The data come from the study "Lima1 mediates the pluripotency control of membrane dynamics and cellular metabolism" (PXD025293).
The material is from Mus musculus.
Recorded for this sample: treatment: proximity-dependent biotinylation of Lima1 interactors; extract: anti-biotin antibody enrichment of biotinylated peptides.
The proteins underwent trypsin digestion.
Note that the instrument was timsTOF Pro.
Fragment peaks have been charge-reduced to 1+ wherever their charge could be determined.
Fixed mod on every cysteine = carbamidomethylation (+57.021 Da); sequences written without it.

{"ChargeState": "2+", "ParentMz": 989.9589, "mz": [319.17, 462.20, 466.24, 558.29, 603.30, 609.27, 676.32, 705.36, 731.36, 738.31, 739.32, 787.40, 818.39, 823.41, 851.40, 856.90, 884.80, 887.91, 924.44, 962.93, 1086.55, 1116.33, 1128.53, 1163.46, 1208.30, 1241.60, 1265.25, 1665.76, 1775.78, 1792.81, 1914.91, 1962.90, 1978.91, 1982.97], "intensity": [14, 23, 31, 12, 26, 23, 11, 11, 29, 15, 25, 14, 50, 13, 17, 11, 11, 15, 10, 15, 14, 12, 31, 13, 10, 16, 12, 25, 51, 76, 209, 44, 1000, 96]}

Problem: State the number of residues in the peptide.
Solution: Residue count: 16.

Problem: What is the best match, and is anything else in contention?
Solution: SVQM[+15.9949]FELFYSQHFSGR
Posterior probability: 0.99
Other candidates: none

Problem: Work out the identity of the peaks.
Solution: y3 319.17; y4 466.24; y5 603.30; y6 731.36; y7 818.39; y9 1128.53; y10 1241.60; y14 1792.81; b4 462.20; b5 609.27; b6 738.31; b7 851.40; y14-NH3 1775.78; y14-H2O^2+ 887.91; prec 1978.91

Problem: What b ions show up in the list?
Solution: b4, b5, b6 and b7.